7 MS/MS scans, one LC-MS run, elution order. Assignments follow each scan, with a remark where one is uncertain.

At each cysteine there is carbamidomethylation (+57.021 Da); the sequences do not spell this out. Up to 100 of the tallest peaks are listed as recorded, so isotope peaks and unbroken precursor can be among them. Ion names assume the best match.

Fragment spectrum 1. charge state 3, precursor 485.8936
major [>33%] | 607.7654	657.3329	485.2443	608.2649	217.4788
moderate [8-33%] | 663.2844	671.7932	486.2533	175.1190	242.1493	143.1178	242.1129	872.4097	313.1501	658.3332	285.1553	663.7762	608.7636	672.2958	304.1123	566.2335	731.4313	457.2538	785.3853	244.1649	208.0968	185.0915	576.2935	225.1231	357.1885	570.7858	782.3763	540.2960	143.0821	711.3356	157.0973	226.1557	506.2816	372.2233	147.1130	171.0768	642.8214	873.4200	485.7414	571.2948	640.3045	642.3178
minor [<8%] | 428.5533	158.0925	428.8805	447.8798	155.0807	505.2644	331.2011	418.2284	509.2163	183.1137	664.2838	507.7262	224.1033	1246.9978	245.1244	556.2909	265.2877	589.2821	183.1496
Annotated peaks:
607.7654	y10^2
485.2443	internal-QAER
608.2649	y10^2 iso1
663.2844	y11-NH3^2
671.7932	y11^2
175.1190	y1
242.1493	b2
608.7636	y10^2 iso2
672.2958	y11^2 iso1
566.2335	y5
225.1231	b2-NH3
357.1885	internal-AER
158.0925	y1-NH3
509.2163	y4
507.7262	y8^2
245.1244	y2-NH3
Plausible peptides:
#1 LQAEREYGSCSR	99%
Modified residues: only the fixed ones | Precursor mass error: +1.2 ppm | Share of listed intensity explained: 39% | Protein: Plectin (PLEC, A0A3Q1MRS3) | Stretches of unproven order: A3-E4, R5-Y7, S9-S11

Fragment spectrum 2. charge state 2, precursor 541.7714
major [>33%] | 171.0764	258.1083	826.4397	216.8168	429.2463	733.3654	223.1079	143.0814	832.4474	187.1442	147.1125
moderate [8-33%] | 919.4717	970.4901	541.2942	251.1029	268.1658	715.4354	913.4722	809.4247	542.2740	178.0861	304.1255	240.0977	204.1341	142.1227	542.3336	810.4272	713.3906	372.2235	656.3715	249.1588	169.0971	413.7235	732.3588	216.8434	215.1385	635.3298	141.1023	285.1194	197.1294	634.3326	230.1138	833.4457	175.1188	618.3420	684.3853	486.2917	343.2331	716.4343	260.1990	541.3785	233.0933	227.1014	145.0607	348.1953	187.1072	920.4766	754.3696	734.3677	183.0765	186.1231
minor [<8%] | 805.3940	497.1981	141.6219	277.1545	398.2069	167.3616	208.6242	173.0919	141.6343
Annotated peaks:
733.3654	y6
223.1079	a2
832.4474	y7
147.1125	y1
919.4717	y8
251.1029	b2
833.4457	y7 iso1
618.3420	y5
343.2331	y3-H2O
260.1990	y2
233.0933	b2-H2O
920.4766	y8 iso1
734.3677	y6 iso1
Plausible peptides:
#1 YSVDQETLK	99%
Modified residues: none | Precursor mass error: -0.8 ppm | Share of listed intensity explained: 19% | Protein: Neurolysin, mitochondrial (NLN, A2VDQ5) | Stretches of unproven order: Q5-T7

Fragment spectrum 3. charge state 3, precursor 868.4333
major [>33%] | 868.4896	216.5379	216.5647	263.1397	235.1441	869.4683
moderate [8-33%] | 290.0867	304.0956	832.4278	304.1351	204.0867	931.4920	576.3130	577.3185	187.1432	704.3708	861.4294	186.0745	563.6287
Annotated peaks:
263.1397	b2
235.1441	a2
832.4278	y8
931.4920	y9
576.3130	y6
704.3708	y7
Plausible peptides:
#1 VYLGPGSDGHPYSTQIVQQGSAVSR	60%
#2 something else	40%

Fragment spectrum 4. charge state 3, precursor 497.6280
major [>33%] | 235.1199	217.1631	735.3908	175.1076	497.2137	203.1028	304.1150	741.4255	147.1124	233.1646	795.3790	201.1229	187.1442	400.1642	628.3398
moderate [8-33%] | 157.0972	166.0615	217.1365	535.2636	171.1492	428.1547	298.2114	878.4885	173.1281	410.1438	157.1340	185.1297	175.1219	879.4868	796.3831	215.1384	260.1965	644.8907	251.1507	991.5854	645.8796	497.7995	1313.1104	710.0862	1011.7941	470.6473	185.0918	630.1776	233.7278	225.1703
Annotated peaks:
175.1076	a2
203.1028	b2
741.4255	y7
147.1124	y1
628.3398	y6
298.2114	internal-LAL
878.4885	y8
879.4868	y8 iso1
260.1965	y2
644.8907	y12^2
185.0918	b2-H2O
Plausible peptides:
#1 TTLALLHLSSGHLK	99%
Modified residues: none | Precursor mass error: +0.3 ppm | Share of listed intensity explained: 25% | Protein: ER membrane protein complex subunit 1 (EMC1, A0A3Q1M901) | Stretches of unproven order: L3-L6, S9-H12

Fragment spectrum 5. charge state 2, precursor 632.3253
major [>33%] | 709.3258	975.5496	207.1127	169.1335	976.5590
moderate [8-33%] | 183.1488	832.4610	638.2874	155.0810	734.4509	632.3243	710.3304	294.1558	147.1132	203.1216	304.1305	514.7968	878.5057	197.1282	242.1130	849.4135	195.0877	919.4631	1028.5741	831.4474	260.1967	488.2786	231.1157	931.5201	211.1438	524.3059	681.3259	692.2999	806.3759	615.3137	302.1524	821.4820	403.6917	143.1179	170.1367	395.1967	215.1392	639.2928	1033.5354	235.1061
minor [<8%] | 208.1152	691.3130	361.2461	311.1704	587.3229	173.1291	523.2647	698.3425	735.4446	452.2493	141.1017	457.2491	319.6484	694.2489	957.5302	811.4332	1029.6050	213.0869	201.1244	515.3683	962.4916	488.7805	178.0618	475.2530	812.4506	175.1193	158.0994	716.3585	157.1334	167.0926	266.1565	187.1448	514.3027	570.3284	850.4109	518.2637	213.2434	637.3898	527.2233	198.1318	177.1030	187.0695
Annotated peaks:
632.3243	prec^2
147.1132	y1
203.1216	a2
849.4135	y8
260.1967	y2
231.1157	b2
302.1524	b3
1033.5354	y10
962.4916	y9
850.4109	y8 iso1
Plausible peptides:
#1 MVAISCAGDVLK	90%
Modified residues: only the fixed ones | Precursor mass error: -0.2 ppm | Share of listed intensity explained: 12% | Protein: Proteasome adapter and scaffold protein ECM29 (ECPAS, A0A3Q1MHX1) | Stretches of unproven order: M1-V2, S5-V10

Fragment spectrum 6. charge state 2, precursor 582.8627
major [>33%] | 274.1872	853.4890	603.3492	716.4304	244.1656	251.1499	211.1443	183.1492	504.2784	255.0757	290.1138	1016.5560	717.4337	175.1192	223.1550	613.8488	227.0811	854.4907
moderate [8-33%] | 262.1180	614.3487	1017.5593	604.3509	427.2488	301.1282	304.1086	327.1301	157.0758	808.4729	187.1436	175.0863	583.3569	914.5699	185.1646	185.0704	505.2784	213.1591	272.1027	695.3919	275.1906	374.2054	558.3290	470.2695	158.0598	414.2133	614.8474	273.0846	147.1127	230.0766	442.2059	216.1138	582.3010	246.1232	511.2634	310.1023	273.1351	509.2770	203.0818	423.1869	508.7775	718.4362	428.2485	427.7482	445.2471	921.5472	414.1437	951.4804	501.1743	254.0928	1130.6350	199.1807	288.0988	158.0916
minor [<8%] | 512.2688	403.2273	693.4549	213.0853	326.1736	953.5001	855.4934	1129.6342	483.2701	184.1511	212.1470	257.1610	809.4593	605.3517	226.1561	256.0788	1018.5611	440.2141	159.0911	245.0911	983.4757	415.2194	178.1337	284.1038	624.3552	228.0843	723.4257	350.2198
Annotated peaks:
244.1656	y2
251.1499	b2
223.1550	a2
808.4729	b7
914.5699	y8
695.3919	b6
147.1127	y1
226.1561	y2-H2O
Plausible peptides:
#1 HLSMLILLPK	90%
Modified residues: none | Precursor mass error: +0.7 ppm | Share of listed intensity explained: 11% | Protein: Serpin B5 (SERPINB5, A0A3Q1NF64) | Stretches of unproven order: H1-L2, S3-I6

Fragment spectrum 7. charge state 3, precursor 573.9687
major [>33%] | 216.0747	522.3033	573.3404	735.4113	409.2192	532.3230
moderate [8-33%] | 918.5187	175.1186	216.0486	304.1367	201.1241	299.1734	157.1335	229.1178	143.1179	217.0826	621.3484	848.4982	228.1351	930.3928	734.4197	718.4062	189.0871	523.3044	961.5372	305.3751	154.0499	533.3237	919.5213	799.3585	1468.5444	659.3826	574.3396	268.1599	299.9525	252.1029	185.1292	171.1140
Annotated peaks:
522.3033	y4
735.4113	y6
409.2192	y3
175.1186	y1
143.1179	a2
848.4982	y7
228.1351	b3
523.3044	y4 iso1
171.1140	b2
Plausible peptides:
#1 GLGTDEDAIINVLAYR	90%
Modified residues: none | Precursor mass error: +0.2 ppm | Share of listed intensity explained: 29% | Stretches of unproven order: G1-L2, T4-I9, N11-V12, A14-Y15

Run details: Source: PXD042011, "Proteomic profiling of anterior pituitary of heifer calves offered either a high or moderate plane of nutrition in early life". Sample from Bos taurus. Sample details: material: anterior pituitary; treatment: high plane of nutrition; time: 21 weeks of age. Proteins were cut into peptides with trypsin. Instrument = Q Exactive HF; fragmentation = HCD.